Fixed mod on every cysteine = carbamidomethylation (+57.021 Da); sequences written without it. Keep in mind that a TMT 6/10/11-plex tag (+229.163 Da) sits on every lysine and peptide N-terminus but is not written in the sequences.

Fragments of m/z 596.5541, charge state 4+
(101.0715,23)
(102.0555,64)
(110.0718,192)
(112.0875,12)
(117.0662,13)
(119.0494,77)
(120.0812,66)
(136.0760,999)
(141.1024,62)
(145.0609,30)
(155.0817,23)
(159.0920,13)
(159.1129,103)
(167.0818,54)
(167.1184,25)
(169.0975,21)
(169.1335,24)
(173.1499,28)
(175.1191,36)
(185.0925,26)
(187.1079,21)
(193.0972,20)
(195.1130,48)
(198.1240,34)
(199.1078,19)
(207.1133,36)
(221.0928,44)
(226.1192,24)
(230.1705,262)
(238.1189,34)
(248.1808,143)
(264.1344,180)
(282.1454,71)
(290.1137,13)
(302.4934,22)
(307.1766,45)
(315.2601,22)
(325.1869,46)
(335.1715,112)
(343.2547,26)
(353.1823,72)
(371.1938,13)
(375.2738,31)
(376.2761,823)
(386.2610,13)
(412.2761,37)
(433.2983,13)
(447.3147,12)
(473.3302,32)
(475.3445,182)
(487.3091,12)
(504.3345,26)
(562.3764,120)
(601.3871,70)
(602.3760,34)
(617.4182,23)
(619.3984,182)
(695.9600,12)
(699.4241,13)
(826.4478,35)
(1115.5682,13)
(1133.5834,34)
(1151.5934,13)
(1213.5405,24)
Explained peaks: no assignments
ID: no peptide assigned

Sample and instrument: The sample is from Homo sapiens. Cells digested with trypsin, TMT-labelled, phosphopeptide-enriched and fractionated; LC-MS/MS on a Q Exactive. Conditions of this sample: strain: MCF-7; material: cells; mixed conditions: estrogen; estrogen plus rapamycin. Which instrument? Q Exactive.